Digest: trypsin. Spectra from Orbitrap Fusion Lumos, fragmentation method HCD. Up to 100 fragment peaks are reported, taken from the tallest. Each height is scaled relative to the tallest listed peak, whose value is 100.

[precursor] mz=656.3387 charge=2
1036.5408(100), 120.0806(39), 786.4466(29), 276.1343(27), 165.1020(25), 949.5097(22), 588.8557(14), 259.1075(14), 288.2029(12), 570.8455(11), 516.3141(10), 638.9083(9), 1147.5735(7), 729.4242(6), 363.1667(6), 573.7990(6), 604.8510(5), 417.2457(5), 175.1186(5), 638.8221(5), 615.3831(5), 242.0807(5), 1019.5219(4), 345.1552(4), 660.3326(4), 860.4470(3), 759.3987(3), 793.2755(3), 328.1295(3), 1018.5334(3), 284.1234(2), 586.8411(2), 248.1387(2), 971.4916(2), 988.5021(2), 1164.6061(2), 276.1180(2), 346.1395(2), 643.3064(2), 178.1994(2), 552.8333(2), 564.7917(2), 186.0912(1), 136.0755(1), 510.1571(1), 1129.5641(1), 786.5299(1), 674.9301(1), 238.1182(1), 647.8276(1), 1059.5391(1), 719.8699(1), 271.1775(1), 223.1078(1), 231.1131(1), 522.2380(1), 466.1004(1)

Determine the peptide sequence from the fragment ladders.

Precursor: m/z 656.3387; charge: 2+; neutral mass: 1310.663 Da.

Take water plus a proton (19.018) as the start and read the y series from the C-terminus:
y1 175.1186: +156.1008 = R
y2 288.2029: +113.0843 = L/I
y3 417.2457: +129.0428 = E
y4 516.3141: +99.0684 = V
y5 615.3831: +99.0690 = V
y6 729.4242: +114.0411 = N
y7 786.4466: +57.0224 = G
y8 949.5097: +163.0631 = Y
y9 1036.5408: +87.0311 = S
y10 1164.6061: +128.0653 = Q
Last y ion to whole peptide (MH+): 147.06 = F

Starting from a proton (1.007), the b series reads from the N-terminus:
b2 276.1343: +275.1270 = perhaps F + Q, or K + M(+15.99) (order unknown)
b3 363.1667: +87.0324 = S

Sequence matched: FQSYGNVVELR (theoretical mass 1310.662 Da). Note that the steps do not separate L from I.

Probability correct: 0.99
What each peak is:
175.1186  y1
288.2029  y2
417.2457  y3
516.3141  y4
615.3831  y5
729.4242  y6
786.4466  y7
949.5097  y8
1036.5408  y9
1164.6061  y10
276.1343  b2
363.1667  b3
271.1775  y2-NH3
1018.5334  y9-H2O
1019.5219  y9-NH3
1147.5735  y10-NH3
573.7990  y10-H2O++
259.1075  b2-NH3
345.1552  b3-H2O
346.1395  b3-NH3
248.1387  a2
647.8276  precursor-NH3++
120.0806  F immonium
136.0755  Y immonium